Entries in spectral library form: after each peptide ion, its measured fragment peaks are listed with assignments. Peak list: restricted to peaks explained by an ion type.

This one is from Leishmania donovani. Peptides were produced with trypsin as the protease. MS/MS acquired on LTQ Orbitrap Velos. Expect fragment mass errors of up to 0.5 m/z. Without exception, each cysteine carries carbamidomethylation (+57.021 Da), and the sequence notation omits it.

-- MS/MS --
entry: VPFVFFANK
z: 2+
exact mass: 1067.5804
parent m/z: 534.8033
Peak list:
169.08   159 a2
197.03   117 b2
332.27   126 y3
344.20   230 b3
443.33   158 b4
485.39   378 y8^2
590.35   1000 b5
626.37   511 y5
725.36   385 y6
737.36   136 b6
808.53   190 b7
872.54   430 y7
969.61   109 y8
Match probability: 0.99

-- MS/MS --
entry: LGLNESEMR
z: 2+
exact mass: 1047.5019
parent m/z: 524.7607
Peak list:
171.05   103 b2
175.07   142 y1
284.15   99 b3
289.05   59 y2-NH3
306.11   740 y2
381.21   120 b4-NH3
398.28   162 b4
435.19   299 y3
439.63   51 y7^2
586.32   58 a6
633.23   80 y5-H2O
651.31   456 y5
715.31   90 a7
725.38   162 b7-H2O
743.31   83 b7
747.28   166 y6-H2O
765.26   1000 y6
878.46   166 y7
918.38   60 y8-NH3
935.39   373 y8
Match probability: 0.99

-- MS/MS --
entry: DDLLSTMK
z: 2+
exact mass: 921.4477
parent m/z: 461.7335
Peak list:
147.04   65 y1
203.04   123 a2
231.09   261 b2
261.12   138 y2-NH3
278.18   44 y2
316.18   140 a3
326.17   91 b3-H2O
344.12   789 b3
362.15   40 y3-NH3
379.25   132 y3
466.24   763 y4
544.26   56 b5
579.33   1000 y5
580.41   45 y5+i
692.44   610 y6
693.48   93 y6+i
776.40   72 b7
Match probability: 0.99